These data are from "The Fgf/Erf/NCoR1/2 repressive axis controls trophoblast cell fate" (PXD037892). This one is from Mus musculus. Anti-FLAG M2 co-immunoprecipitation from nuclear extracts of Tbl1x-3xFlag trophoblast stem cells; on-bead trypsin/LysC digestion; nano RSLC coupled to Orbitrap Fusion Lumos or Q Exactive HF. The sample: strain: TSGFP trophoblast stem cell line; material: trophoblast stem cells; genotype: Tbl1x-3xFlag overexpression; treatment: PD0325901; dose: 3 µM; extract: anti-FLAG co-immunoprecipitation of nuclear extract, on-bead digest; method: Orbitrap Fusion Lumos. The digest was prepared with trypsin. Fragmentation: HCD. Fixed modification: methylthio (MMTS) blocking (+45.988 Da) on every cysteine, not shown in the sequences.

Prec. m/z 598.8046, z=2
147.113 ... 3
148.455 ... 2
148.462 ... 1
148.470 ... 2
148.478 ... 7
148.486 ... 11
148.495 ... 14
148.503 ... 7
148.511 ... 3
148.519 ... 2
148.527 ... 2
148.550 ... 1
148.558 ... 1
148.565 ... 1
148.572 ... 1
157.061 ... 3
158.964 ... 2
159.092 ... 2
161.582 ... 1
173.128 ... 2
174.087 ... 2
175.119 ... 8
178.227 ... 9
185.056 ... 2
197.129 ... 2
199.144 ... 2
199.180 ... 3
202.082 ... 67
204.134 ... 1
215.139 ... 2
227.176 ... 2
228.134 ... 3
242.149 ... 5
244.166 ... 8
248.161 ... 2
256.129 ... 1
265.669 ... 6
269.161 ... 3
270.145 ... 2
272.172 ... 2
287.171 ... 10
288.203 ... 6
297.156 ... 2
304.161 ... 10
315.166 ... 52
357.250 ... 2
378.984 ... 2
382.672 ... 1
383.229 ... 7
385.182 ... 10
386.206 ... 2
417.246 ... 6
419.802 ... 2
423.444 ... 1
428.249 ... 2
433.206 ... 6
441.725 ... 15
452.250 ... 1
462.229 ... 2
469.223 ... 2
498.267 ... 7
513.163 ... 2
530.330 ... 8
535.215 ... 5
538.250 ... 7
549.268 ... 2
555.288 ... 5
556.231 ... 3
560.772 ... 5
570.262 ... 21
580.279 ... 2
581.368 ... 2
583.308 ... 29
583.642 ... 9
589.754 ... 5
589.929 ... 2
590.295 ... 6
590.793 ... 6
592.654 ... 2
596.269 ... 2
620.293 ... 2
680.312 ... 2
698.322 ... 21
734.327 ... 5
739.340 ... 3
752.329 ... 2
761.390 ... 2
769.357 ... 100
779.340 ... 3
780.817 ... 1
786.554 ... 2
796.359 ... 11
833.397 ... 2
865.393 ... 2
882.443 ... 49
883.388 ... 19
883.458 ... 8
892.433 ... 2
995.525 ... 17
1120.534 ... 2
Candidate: SNLIAQHEER
Match confidence: 99%
Other candidates: none in contention
Elemental formula: C49H81N17O18
Monoisotopic mass: 1195.5945 Da
Bond coverage: 9 of 9
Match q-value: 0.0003
Measured neutral mass: 1195.595 Da
Annotation:
175.12 y1
304.16 y2
433.21 y3
570.26 y4
698.32 y5
769.36 y6
385.18 y6++
882.44 y7
441.73 y7++
995.53 y8
498.27 y8++
555.29 y9++
202.08 b2
315.17 b3
428.25 b4
680.31 y5-H2O
752.33 y6-NH3
185.06 b2-NH3
297.16 b3-H2O
174.09 a2
287.17 a3
590.30 precursor-NH3++
199.18 LI-CO internal
227.18 LI internal
228.13 NL internal
590.79 precursor-NH3++ 13C